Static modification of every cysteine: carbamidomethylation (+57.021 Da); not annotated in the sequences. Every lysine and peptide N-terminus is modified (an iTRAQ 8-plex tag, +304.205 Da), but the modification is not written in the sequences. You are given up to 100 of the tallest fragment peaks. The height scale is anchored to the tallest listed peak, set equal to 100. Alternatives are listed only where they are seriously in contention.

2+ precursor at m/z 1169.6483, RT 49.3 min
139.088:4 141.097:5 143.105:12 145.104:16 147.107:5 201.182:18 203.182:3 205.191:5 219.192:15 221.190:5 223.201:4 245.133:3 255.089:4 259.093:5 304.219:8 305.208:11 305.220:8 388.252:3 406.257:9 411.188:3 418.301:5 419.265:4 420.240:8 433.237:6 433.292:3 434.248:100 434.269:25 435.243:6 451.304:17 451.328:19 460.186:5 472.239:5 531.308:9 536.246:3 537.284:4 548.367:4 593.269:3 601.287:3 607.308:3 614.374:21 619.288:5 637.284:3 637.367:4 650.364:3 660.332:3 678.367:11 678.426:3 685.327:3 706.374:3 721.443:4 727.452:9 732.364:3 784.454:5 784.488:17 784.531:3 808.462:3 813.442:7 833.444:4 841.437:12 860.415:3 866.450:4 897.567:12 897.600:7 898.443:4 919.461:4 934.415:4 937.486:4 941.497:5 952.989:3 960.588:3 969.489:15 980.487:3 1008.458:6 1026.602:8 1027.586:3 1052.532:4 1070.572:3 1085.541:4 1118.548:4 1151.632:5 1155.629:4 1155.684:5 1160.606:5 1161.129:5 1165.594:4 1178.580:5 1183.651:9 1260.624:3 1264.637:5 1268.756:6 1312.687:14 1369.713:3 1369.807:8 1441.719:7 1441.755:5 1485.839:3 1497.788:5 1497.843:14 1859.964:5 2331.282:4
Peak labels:
m/z 434.25: b1+
m/z 614.37: y2+
m/z 784.49: y4+
m/z 969.49: b6+
m/z 1497.84: y11+
m/z 1312.69: b9+
m/z 897.57: y5+
m/z 841.44: b4+
m/z 678.37: b3+
m/z 406.26: a1+
m/z 1183.65: b8+
m/z 727.45: y3+
m/z 531.31: b2+
m/z 1026.60: y6+
m/z 1369.81: y9+
m/z 813.44: a4+
m/z 1441.72: b10+
m/z 1268.76: y8+
m/z 1161.13: precursor-NH3++
m/z 941.50: a6+
m/z 1052.53: b7-H2O+
m/z 1155.63: a8+
m/z 536.25: PFYGA internal
Leading candidate: EPFYGATLEELGLYK
Reliability: 99%
Chemical formula: C96[13C]14H168N22[15N]2O31
Monoisotopic mass: 2337.2718 Da
Explained intensity: 42%
Backbone bonds with an ion: 12 of 14
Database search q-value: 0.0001
Order not shown by the fragments: G5-A6, Y14-K15

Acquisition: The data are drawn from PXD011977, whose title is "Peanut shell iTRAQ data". The sample was taken from Arachis hypogaea. Conditions of this sample: run type: fraction series; material: shell; extract: high-pH reversed-phase peptide fraction; itraq channels: mixed treatment conditions. The peptides result from digestion with trypsin. Which instrument? TripleTOF 5600.